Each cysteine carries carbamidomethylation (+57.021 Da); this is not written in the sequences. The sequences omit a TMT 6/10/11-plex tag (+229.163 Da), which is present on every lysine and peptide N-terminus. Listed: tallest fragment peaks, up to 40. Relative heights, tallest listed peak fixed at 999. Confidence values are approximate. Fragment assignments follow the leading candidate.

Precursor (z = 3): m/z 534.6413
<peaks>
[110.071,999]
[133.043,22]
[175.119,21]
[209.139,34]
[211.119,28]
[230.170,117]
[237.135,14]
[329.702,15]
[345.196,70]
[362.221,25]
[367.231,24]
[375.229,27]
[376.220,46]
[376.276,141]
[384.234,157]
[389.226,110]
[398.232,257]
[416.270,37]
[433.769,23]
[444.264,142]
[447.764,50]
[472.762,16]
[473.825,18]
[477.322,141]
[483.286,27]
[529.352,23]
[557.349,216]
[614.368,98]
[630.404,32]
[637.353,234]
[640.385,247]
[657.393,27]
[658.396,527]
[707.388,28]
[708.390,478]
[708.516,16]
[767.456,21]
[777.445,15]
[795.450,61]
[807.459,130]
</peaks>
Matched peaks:
y1 +K	376.276
y2 +T	477.322
y3 +C	637.353
y4 +A	708.390
y5 +V	807.459
y6 2+ +H	472.762
b1 +D	345.196
b2 +V	444.264
b3 +I	557.349
b4 +T	658.396
b5 +H	795.450
b5 2+	398.232
b6 2+ +V	447.764
b7 2+ +A	483.286
b4-H2O	640.385
b5-H2O	777.445
b5-H2O 2+	389.226
a2	416.270
a3	529.352
a4	630.404
a5	767.456
internal HV-CO	209.139
internal HV	237.135
immonium H	110.071
immonium C(cam)	133.043
whole tag	230.170
Best hit: DVITHVACTK (confidence 0.99)
Mods: only the fixed ones
Formula: C64[13C]8H122N16[15N]2O20S
Monoisotopic mass: 1600.9013 Da
Precursor mass error: +0.5 ppm
Share of listed intensity explained: 88%
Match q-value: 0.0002
Protein: peptidylprolyl isomerase (PPWD1, F1NAJ2)
Location: 70-79
Taxon: Gallus gallus
Observed mass: 1600.902 Da
Residues the ladder does not order: none

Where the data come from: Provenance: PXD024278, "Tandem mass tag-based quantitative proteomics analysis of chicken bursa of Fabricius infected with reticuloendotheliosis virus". Sample organism: Gallus gallus. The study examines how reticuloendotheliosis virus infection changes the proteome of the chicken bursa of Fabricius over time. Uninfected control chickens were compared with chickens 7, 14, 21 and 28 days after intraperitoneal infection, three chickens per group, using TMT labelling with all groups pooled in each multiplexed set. Proteins were cut into peptides with trypsin. Mass spectrometer: Q Exactive Plus. Fragmentation method: HCD.